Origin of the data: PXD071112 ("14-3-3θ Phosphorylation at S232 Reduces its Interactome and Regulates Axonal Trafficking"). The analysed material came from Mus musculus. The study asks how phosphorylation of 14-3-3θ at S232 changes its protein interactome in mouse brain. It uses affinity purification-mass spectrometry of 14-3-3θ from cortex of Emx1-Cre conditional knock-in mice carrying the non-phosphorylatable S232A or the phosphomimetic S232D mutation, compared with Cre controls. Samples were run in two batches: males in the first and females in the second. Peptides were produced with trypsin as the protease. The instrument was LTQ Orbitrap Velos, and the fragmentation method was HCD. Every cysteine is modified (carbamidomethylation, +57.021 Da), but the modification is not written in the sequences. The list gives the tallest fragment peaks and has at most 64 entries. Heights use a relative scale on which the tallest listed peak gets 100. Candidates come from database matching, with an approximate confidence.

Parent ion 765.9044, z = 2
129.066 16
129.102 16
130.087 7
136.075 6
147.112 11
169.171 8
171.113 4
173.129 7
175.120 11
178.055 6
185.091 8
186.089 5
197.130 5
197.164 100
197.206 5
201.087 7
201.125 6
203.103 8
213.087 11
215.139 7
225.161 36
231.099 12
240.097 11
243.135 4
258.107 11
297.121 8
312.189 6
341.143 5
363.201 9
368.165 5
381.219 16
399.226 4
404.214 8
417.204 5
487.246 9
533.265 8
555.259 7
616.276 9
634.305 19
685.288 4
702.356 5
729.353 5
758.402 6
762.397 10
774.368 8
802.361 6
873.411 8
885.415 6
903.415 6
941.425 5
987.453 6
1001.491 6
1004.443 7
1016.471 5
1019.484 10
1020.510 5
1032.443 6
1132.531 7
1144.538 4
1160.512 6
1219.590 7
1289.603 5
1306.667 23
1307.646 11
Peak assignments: y1 +K = 147.112, y4 +GAE = 404.214, y5 +E = 533.265, y6 +T = 634.305, y7 +K = 762.397, y9 +EQ = 1019.484, y12 +SSI = 1306.667, b2 +[Delta:H(2)C(2)]-VV = 225.161, b3 +S = 312.189, b4 +S = 399.226, y1-H2O = 129.102, y1-NH3 = 130.087, y9-H2O = 1001.491, y12-NH3 = 1289.603, b4-H2O = 381.219, a2 = 197.164, int GA = 129.066, int SI-CO = 173.129, int AE = 201.087, int SI = 201.125, int TE-CO = 203.103, int TE-H2O = 213.087, int IE-CO = 215.139, int TE = 231.099, int EQ-H2O = 240.097, int IE = 243.135, int EQ = 258.107
Possible sequences:
* [Delta:H(2)C(2)]-VVSSIEQKTEGAEK - 0.80
Neutral mass: 1529.794 Da